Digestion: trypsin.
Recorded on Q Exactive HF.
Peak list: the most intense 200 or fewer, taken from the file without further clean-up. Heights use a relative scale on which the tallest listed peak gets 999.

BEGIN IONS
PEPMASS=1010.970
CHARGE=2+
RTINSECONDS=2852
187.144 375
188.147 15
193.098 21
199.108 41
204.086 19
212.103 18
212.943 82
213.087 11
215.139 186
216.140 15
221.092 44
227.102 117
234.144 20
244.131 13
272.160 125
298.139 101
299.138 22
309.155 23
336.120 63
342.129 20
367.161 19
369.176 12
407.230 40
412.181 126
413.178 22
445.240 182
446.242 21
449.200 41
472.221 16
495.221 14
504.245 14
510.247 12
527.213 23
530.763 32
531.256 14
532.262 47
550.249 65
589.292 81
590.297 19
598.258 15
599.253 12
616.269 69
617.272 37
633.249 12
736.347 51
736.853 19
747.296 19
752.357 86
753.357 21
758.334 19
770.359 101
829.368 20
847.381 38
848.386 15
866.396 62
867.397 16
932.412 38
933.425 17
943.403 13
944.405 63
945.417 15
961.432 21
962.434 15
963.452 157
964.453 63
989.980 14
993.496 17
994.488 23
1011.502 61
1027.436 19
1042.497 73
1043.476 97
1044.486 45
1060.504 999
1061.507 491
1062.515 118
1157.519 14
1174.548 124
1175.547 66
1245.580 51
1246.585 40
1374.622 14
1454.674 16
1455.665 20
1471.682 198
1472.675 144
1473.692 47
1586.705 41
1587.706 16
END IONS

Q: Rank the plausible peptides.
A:
1. TLGYDPEANPPNYGSPNSK	secure

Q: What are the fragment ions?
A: y10 = 1060.504, y10 M+1 = 1061.507, a2 = 187.144, y14 = 1471.682, b2 = 215.139, y4 = 445.240, y9 = 963.452, y14 M+1 = 1472.675, PEAN internal = 412.181, b3 = 272.160, y11 = 1174.548, y10 M+2 = 1062.515, PE internal = 227.102, PEA internal = 298.139, y10-NH3 = 1043.476, y7 = 752.357, y6 = 589.292, y10-H2O = 1042.497, PPNYGS internal = 616.269, y11 M+1 = 1175.547, b5 = 550.249, y9 M+1 = 964.453, GYD internal = 336.120, b9-NH3 = 944.405, y8 = 866.396, y12 = 1245.580, y14++ = 736.347, y10-NH3 M+1 = 1044.486, GY internal = 221.092, PE-CO internal = 199.108, LGYD internal = 449.200, y15 = 1586.705, y12 M+1 = 1246.585, b8 = 847.381, PPNYGS internal M+1 = 617.272, NPP internal = 309.155, y7 M+1 = 753.357, GY-CO internal = 193.098, y4 M+1 = 446.242, b9 = 961.432, y2 = 234.144, DPE internal = 342.129, b8-H2O = 829.368, y14++ M+1 = 736.853, b7-H2O = 758.334, y6 M+1 = 590.297, NP internal = 212.103, a9 = 933.425, y15 M+1 = 1587.706, y8 M+1 = 867.397, PPNY internal = 472.221, b8 M+1 = 848.386, b2 M+1 = 216.140, b9 M+1 = 962.434, a2 M+1 = 188.147, y11-NH3 = 1157.519, y13 = 1374.622, b9-H2O = 943.403, DP internal = 213.087

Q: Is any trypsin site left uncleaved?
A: Missed sites: 0.

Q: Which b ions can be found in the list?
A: b2, b3, b5, b8 and b9.

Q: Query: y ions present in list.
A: y2, y4, y6, y7, y8, y9, y10, y11, y12, y13, y14 and y15.